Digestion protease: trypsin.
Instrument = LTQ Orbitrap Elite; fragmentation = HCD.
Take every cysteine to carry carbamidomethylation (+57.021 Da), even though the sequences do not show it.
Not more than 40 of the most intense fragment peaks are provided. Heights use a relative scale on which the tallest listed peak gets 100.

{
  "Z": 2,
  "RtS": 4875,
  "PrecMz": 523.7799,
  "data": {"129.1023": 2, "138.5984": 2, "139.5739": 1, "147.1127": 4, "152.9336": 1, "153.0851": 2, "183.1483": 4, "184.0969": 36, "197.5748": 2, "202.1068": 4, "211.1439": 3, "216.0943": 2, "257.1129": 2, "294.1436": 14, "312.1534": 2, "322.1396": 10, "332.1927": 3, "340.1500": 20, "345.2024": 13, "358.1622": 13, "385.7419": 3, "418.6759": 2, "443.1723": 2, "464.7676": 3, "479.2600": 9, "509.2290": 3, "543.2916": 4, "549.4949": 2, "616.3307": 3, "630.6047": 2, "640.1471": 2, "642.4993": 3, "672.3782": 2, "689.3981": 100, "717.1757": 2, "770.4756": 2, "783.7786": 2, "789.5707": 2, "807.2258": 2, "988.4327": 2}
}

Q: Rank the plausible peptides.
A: EK(succ)PIFNAK
Confidence in the match: 90%
Not ruled out: none found

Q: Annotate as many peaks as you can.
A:
689.3981,y6
340.1500,b2-H2O
358.1622,b2
345.2024,y6²⁺
479.2600,y4
543.2916,int. PIFNA
183.1483,int. PI-CO
147.1127,y1
332.1927,y3
211.1439,int. PI
129.1023,y1-H2O

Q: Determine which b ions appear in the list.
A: b2.

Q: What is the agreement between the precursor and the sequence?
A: The m/z should be 523.7795 in theory, so the error is +0.8 ppm.

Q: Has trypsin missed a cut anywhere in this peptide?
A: None were missed.